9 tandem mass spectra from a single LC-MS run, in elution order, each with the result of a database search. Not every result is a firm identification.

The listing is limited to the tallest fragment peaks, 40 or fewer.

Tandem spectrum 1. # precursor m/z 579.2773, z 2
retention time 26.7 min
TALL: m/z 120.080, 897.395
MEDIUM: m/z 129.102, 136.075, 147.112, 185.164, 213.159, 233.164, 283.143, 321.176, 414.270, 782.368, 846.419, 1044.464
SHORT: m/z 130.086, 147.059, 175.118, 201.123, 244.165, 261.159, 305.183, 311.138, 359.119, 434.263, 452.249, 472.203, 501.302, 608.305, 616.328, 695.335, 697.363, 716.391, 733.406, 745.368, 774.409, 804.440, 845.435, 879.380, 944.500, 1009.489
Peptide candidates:
* IFDSSC[+71.0371]ISSK 90%
Protein match: WD repeat-containing protein 76 (WDR76, Q9H967)
Peak assignments:
| m/z | ion |
|---|---|
| 120.080 | immonium F |
| 129.102 | y1-H2O |
| 130.086 | y1-NH3 |
| 147.112 | y1 |
| 201.123 | IS internal |
| 233.164 | a2 |
| 261.159 | b2 |
| 321.176 | y3 |
| 434.263 | y4 |
| 608.305 | y5 |
| 695.335 | y6 |
| 782.368 | y7 |
| 879.380 | y8-H2O |
| 897.395 | y8 |
| 1044.464 | y9 |
Probably co-isolated: FYTEDSPGLK (2+), giving b2 311.138, y4 414.270, y5 501.302, y6 616.328, y7 745.368, y8 846.419

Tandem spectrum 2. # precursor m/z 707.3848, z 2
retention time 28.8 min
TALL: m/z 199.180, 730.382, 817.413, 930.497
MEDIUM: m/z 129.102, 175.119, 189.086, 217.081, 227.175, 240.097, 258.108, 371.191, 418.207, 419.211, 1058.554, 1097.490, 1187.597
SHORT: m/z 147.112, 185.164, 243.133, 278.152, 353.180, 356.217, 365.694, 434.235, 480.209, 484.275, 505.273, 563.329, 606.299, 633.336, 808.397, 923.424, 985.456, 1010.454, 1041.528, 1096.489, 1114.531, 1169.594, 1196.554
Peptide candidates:
* IIEQLSPQAATSR 99%
Elemental formula: C60H104N18O21; Calculated mass: 1412.7623 Da; Matched intensity: 68%; Backbone bonds with an ion: 9 of 12; Protein match: DNA excision repair protein ERCC-6 (ERCC6, Q03468); Stretches of unproven order: A10-S12
Peak assignments:
| m/z | ion |
|---|---|
| 175.119 | y1 |
| 189.086 | TS internal |
| 199.180 | a2 |
| 227.175 | b2 |
| 240.097 | EQ-H2O internal |
| 243.133 | IE internal |
| 258.108 | EQ internal |
| 353.180 | IEQ-H2O internal |
| 356.217 | b3 |
| 365.694 | y7 2+ |
| 371.191 | IEQ internal |
| 434.235 | y4 |
| 484.275 | b4 |
| 505.273 | y5 |
| 633.336 | y6 |
| 730.382 | y7 |
| 817.413 | y8 |
| 930.497 | y9 |
| 1041.528 | y10-NH3 |
| 1058.554 | y10 |
| 1169.594 | y11-H2O |
| 1187.597 | y11 |

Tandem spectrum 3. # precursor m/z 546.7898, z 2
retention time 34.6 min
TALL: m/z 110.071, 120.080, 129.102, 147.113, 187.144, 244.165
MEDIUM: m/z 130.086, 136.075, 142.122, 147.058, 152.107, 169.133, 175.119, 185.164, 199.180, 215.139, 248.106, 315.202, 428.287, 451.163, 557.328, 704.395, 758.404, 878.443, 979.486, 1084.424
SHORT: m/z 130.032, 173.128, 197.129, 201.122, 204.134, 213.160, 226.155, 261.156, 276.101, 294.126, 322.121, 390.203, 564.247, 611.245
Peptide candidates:
* LTC[+71.0371]FELAPK 90%
Protein match: Gamma-interferon-inducible protein 16 (IFI16, Q16666)
Peak assignments:
| m/z | ion |
|---|---|
| 120.080 | immonium F |
| 129.102 | y1-H2O |
| 130.086 | y1-NH3 |
| 147.113 | y1 |
| 187.144 | a2 |
| 197.129 | b2-H2O |
| 215.139 | b2 |
| 226.155 | y2-H2O |
| 244.165 | y2 |
| 248.106 | TC[+71.0371]-CO internal |
| 276.101 | TC[+71.0371] internal |
| 294.126 | C[+71.0371]F-CO internal |
| 315.202 | y3 |
| 322.121 | C[+71.0371]F internal |
| 390.203 | FEL internal |
| 428.287 | y4 |
| 451.163 | C[+71.0371]FE internal |
| 557.328 | y5 |
| 564.247 | C[+71.0371]FEL internal |
| 704.395 | y6 |
| 878.443 | y7 |
| 979.486 | y8 |

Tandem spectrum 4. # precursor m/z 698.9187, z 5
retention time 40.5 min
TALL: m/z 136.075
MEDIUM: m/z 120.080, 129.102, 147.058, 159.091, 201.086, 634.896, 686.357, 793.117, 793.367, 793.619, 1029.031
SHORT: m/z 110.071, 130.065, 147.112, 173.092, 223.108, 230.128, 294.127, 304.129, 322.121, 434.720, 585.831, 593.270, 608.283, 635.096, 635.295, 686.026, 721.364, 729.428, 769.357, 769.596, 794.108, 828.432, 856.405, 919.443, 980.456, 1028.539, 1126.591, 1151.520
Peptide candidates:
* ASYPC[+71.0371]MSLHGGIDQYDRDSIINDFKNGTC[+71.0371]K 60%
Peak assignments:
| m/z | ion |
|---|---|
| 110.071 | immonium H |
| 120.080 | immonium F |
| 129.102 | y1-H2O |
| 136.075 | immonium Y |
| 147.112 | y1 |
| 304.129 | b3-H2O |
| 434.720 | y7 2+ |
| 593.270 | y5 |
| 721.364 | y6 |
| 856.405 | y22 3+ |
| 980.456 | y16 2+ |

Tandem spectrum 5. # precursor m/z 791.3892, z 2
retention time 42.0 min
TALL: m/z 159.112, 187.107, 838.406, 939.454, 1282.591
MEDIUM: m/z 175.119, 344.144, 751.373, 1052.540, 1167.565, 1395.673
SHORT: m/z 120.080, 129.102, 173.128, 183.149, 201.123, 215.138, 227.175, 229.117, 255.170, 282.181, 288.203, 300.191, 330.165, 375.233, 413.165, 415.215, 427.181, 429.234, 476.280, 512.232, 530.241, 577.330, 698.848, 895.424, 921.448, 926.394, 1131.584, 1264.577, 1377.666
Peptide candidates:
* SVLDDLTSC[+71.0371]TTSLR 90%
Protein match: DNA excision repair protein ERCC-6 (ERCC6, Q03468)
Peak assignments:
| m/z | ion |
|---|---|
| 159.112 | a2 |
| 173.128 | SL-CO internal |
| 175.119 | y1 |
| 187.107 | b2 |
| 201.123 | SL internal |
| 215.138 | LT internal |
| 229.117 | LD internal |
| 282.181 | b3-H2O |
| 288.203 | y2 |
| 300.191 | b3 |
| 330.165 | DLT internal |
| 344.144 | LDD internal |
| 375.233 | y3 |
| 415.215 | b4 |
| 476.280 | y4 |
| 512.232 | b5-H2O |
| 530.241 | b5 |
| 577.330 | y5 |
| 751.373 | y6 |
| 838.406 | y7 |
| 921.448 | y8-H2O |
| 939.454 | y8 |
| 1052.540 | y9 |
| 1167.565 | y10 |
| 1264.577 | y11-H2O |
| 1282.591 | y11 |
| 1377.666 | y12-H2O |
| 1395.673 | y12 |

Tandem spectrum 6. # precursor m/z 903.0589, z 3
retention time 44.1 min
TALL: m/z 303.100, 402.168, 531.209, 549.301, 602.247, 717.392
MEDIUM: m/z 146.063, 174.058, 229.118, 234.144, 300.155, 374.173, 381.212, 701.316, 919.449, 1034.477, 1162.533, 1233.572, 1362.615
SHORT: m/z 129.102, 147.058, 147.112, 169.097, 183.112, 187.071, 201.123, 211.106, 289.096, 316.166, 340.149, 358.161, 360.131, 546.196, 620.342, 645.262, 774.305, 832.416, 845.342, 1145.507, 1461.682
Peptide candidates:
* [+42.0106]-MEVEAVC[+71.0371]GGAGEVEAQDSDPAPAFSK 90%
Protein match: Replication factor C subunit 2 (RFC2, P35250)
Peak assignments:
| m/z | ion |
|---|---|
| 129.102 | y1-H2O |
| 146.063 | a1 |
| 147.112 | y1 |
| 169.097 | PA internal |
| 174.058 | b1 |
| 187.071 | GE internal |
| 201.123 | EV-CO internal |
| 211.106 | EV-H2O internal |
| 229.118 | EV internal |
| 234.144 | y2 |
| 289.096 | C[+71.0371]GG internal |
| 300.155 | VEA internal |
| 303.100 | b2 |
| 316.166 | PAF internal |
| 340.149 | EVE-H2O internal |
| 358.161 | EVE internal |
| 360.131 | C[+71.0371]GGA internal |
| 374.173 | a3 |
| 381.212 | y3 |
| 402.168 | b3 |
| 531.209 | b4 |
| 549.301 | y5 |
| 602.247 | b5 |
| 620.342 | y6 |
| 701.316 | b6 |
| 717.392 | y7 |
| 832.416 | y8 |
| 919.449 | y9 |
| 1034.477 | y10 |
| 1145.507 | y11-NH3 |
| 1162.533 | y11 |
| 1233.572 | y12 |
| 1362.615 | y13 |
| 1461.682 | y14 |

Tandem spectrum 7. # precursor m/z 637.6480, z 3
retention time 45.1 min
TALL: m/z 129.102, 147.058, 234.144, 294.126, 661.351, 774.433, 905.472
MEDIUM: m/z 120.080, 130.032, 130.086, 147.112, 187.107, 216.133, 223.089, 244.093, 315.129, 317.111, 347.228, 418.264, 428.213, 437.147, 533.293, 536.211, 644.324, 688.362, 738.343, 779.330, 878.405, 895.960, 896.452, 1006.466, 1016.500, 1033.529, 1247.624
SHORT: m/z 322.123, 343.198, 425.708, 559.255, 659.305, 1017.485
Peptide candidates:
* C[+71.0371]FDVKDVQMLQDAISK 90%
Protein match: Hsp90 co-chaperone Cdc37 (CDC37, Q16543)
Peak assignments:
| m/z | ion |
|---|---|
| 120.080 | immonium F |
| 129.102 | y1-H2O |
| 130.086 | y1-NH3 |
| 147.058 | a1 |
| 147.112 | y1 |
| 216.133 | y2-H2O |
| 234.144 | y2 |
| 244.093 | QD internal |
| 294.126 | a2 |
| 315.129 | QDA internal |
| 322.123 | b2 |
| 343.198 | DVK internal |
| 347.228 | y3 |
| 418.264 | y4 |
| 428.213 | LQDA internal |
| 437.147 | b3 |
| 533.293 | y5 |
| 536.211 | b4 |
| 644.324 | y6-NH3 |
| 661.351 | y6 |
| 688.362 | y12 2+ |
| 774.433 | y7 |
| 779.330 | b6 |
| 878.405 | b7 |
| 905.472 | y8 |
| 1006.466 | b8 |
| 1016.500 | y9-NH3 |
| 1033.529 | y9 |
| 1247.624 | y11 |

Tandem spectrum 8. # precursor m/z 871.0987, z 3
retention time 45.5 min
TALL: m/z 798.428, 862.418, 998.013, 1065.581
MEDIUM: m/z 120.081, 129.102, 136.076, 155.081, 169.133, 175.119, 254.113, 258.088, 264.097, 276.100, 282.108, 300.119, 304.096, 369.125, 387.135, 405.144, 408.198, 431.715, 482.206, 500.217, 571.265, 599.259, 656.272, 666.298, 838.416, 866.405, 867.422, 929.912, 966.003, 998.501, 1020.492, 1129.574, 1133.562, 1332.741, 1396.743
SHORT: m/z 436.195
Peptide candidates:
* EC[+71.0371]TIVPSNHYGPIPGIPVGTM[+15.9949]WR 90%
Protein match: E3 ubiquitin-protein ligase UHRF1 (UHRF1, Q96T88)
Peak assignments:
| m/z | ion |
|---|---|
| 136.076 | immonium Y |
| 175.119 | y1 |
| 276.100 | a2 |
| 304.096 | b2 |
| 387.135 | b3-H2O |
| 405.144 | b3 |
| 431.715 | y7 2+ |
| 436.195 | PSNH internal |
| 500.217 | b4-H2O |
| 599.259 | PSNHY internal |
| 666.298 | y5 |
| 798.428 | y7-CH4SO |
| 862.418 | y7 |
| 966.003 | y18-CH4SO 2+ |
| 998.013 | y18 2+ |
| 1065.581 | y10-CH4SO |
| 1129.574 | y10 |
| 1332.741 | y13-CH4SO |
| 1396.743 | y13 |

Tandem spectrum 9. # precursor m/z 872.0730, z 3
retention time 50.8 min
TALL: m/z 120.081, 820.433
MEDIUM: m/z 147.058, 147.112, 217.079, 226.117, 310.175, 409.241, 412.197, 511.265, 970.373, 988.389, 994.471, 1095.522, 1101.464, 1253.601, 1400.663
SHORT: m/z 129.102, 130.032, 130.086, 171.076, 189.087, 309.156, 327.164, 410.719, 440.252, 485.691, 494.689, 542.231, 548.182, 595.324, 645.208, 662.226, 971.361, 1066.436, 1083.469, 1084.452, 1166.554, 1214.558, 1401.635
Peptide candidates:
* TDSEDNPQTLLFSATC[+71.0371]PQWVYK 90%
Protein match: ATP-dependent RNA helicase DDX50 (DDX50, Q9BQ39)
Peak assignments:
| m/z | ion |
|---|---|
| 120.081 | immonium F |
| 129.102 | y1-H2O |
| 130.086 | y1-NH3 |
| 147.112 | y1 |
| 189.087 | a2 |
| 217.079 | b2 |
| 226.117 | PQ internal |
| 309.156 | PQT-H2O internal |
| 310.175 | y2 |
| 327.164 | PQT internal |
| 409.241 | y3 |
| 410.719 | y6 2+ |
| 412.197 | PQW internal |
| 440.252 | PQTL internal |
| 511.265 | PQWV internal |
| 548.182 | b5 |
| 595.324 | y4 |
| 645.208 | b6-NH3 |
| 662.226 | b6 |
| 820.433 | y6 |
| 970.373 | b9-H2O |
| 971.361 | b9-NH3 |
| 988.389 | b9 |
| 994.471 | y7 |
| 1083.469 | b10-H2O |
| 1084.452 | b10-NH3 |
| 1095.522 | y8 |
| 1101.464 | b10 |
| 1166.554 | y9 |
| 1214.558 | b11 |
| 1253.601 | y10 |
| 1400.663 | y11 |

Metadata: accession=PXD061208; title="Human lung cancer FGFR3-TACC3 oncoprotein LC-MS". The specimen is from Homo sapiens. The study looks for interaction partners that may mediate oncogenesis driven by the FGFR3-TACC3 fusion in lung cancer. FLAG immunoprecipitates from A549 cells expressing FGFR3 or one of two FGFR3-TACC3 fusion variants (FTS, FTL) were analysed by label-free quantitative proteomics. The sample: strain: A549; material: cell lysate immunoprecipitate; genotype: FGFR3 overexpression; extract: anti-FLAG immunoprecipitation. The proteins underwent trypsin digestion. The instrument was Orbitrap Exploris 480, and the fragmentation method was HCD.